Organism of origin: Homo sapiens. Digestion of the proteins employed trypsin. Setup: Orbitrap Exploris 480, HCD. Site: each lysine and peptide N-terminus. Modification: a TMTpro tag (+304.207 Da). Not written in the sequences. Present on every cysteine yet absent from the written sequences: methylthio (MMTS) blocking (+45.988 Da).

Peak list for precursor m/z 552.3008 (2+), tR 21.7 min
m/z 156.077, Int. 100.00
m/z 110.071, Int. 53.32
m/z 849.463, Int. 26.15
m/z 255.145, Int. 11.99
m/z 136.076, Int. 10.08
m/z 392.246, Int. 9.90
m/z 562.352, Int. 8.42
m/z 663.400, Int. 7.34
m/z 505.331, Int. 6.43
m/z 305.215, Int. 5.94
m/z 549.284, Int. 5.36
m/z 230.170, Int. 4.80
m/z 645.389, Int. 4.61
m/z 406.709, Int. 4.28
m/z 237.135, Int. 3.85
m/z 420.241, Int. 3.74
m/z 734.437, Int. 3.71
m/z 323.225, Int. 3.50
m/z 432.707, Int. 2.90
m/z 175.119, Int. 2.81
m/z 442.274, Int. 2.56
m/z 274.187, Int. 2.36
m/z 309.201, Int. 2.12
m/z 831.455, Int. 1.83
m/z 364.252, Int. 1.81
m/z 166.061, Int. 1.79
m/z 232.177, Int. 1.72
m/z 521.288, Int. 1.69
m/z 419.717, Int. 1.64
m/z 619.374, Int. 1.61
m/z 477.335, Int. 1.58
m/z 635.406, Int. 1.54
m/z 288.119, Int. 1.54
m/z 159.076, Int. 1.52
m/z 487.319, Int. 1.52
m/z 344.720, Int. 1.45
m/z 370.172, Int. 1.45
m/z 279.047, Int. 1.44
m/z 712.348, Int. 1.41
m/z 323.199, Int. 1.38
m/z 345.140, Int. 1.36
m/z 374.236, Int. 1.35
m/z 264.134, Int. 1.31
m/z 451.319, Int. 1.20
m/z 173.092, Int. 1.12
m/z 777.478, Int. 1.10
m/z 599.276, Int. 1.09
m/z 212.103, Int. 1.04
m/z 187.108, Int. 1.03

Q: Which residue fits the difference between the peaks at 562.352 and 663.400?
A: Taking the difference yields 101.048, in agreement with threonine (T), residue mass 101.048.

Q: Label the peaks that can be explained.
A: 110.071: immonium H, 156.077: y1, 159.076: internal GT, 173.092: internal TA, 212.103: y4-H2O++, 237.135: y2-H2O, 255.145: y2, 288.119: internal TAD, 305.215: intact tag, 345.140: internal GTAD, 364.252: a1, 370.172: y3, 392.246: b1, 477.335: a2, 487.319: b2-H2O, 505.331: b2, 562.352: b3, 599.276: y6, 635.406: a4, 645.389: b4-H2O, 663.400: b4, 734.437: b5, 831.455: b6-H2O, 849.463: b6

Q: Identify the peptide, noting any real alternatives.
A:
1) SLGTADVH, 0.99

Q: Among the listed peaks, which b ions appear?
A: b1, b2, b3, b4, b5 and b6.

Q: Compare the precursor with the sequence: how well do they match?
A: The calculated m/z equals 552.3044; accordingly, the error equals -6.6 ppm.